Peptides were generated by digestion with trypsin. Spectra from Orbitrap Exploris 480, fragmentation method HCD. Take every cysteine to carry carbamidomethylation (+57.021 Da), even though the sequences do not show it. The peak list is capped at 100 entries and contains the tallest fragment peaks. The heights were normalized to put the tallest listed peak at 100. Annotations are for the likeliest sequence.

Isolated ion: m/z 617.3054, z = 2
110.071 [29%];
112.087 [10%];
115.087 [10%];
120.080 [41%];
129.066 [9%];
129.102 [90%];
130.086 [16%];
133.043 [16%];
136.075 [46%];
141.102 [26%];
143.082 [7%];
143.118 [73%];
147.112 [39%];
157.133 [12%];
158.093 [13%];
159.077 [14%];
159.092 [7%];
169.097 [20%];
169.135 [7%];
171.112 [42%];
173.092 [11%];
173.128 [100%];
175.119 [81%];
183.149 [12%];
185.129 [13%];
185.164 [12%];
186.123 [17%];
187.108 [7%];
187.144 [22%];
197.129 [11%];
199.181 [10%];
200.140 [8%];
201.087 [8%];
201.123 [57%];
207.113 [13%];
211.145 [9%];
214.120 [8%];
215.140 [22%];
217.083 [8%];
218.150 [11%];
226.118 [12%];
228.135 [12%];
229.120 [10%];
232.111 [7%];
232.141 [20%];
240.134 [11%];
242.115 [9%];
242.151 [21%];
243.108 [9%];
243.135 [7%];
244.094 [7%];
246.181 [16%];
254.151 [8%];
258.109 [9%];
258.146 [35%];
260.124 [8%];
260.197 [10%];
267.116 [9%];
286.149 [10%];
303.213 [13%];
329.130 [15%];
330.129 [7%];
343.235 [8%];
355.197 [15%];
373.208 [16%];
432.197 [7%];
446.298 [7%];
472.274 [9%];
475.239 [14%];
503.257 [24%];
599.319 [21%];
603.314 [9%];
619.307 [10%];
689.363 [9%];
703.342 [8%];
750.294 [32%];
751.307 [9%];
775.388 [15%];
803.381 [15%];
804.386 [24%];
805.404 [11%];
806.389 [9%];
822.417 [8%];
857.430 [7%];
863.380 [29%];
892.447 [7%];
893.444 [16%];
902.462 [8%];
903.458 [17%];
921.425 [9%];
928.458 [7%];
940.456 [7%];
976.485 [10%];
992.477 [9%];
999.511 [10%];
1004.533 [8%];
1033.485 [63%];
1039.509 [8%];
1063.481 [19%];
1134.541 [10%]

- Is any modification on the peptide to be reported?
  Modifications to report: none.

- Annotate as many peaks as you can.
  y1+ +R at 175.119; y3+ +YH at 475.239; y5+ +CD at 750.294; y6+ +I at 863.380; y6++ at 432.197; y8+ +GL at 1033.485; b2+ +TV at 201.123; b3+ +G at 258.146; y1-NH3+ at 158.093; b3-H2O+ at 240.134; a2+ at 173.128; immonium H at 110.071; immonium R-NH3 at 112.087; immonium C(cam) at 133.043; immonium Y at 136.075

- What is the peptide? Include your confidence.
  TVGLICDYHR - 0.95

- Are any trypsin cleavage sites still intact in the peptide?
  Zero.

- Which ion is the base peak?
  At m/z 173.128 the ion is a2+, which denotes the first 2 residues (TV), charge 1+, minus CO.

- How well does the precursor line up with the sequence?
  A theoretical m/z of 617.3059 puts the error at -0.8 ppm.

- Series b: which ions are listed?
  b2 and b3.